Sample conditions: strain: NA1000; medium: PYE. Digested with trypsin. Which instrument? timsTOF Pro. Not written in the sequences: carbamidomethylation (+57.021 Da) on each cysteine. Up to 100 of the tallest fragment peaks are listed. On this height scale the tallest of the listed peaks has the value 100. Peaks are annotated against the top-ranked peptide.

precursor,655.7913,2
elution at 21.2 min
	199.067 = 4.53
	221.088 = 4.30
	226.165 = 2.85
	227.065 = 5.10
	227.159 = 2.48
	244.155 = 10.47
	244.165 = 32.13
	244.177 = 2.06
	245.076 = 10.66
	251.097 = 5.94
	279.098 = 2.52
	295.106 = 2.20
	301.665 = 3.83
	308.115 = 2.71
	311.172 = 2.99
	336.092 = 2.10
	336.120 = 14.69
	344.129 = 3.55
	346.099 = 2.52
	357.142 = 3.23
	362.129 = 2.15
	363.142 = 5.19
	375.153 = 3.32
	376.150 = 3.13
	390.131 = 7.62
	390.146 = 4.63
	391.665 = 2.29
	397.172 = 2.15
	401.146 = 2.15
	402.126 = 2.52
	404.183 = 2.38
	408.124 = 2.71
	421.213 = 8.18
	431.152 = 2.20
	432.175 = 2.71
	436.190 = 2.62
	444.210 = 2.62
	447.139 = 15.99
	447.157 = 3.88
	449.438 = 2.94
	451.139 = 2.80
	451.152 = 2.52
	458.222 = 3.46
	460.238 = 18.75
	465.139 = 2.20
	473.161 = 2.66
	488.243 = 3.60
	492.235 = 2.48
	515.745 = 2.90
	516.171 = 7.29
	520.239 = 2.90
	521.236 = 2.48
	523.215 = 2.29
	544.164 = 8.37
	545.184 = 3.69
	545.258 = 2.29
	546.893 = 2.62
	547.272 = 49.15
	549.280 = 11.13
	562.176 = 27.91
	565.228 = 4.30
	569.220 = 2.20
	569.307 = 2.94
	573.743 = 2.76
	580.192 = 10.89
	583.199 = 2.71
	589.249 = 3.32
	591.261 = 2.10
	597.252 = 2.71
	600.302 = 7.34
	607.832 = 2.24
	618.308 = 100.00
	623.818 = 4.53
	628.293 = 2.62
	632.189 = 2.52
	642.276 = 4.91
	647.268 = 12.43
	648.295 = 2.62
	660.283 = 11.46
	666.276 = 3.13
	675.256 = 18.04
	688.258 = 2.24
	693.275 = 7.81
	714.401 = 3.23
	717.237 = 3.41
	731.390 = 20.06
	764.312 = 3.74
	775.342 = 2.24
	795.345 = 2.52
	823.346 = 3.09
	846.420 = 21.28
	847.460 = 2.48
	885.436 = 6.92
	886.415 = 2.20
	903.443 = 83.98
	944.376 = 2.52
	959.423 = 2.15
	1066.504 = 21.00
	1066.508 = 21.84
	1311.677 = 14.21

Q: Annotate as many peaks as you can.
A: 244.165 y2; 460.238 y4; 547.272 y5; 618.308 y6; 731.390 y7; 846.420 y8; 903.443 y9; 1066.504 y10; 591.261 y11++; 245.076 b2; 580.192 b5; 693.275 b6; 764.312 b7; 600.302 y6-H2O; 885.436 y9-H2O; 886.415 y9-NH3; 227.065 b2-H2O; 390.131 b3-H2O; 447.157 b4-H2O; 562.176 b5-H2O; 675.256 b6-H2O; 647.268 p-NH3++; 279.098 internal DY; 336.120 internal DYG; 375.153 internal ASTD

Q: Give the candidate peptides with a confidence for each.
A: EDYGDIASTDPK (confident, 99%)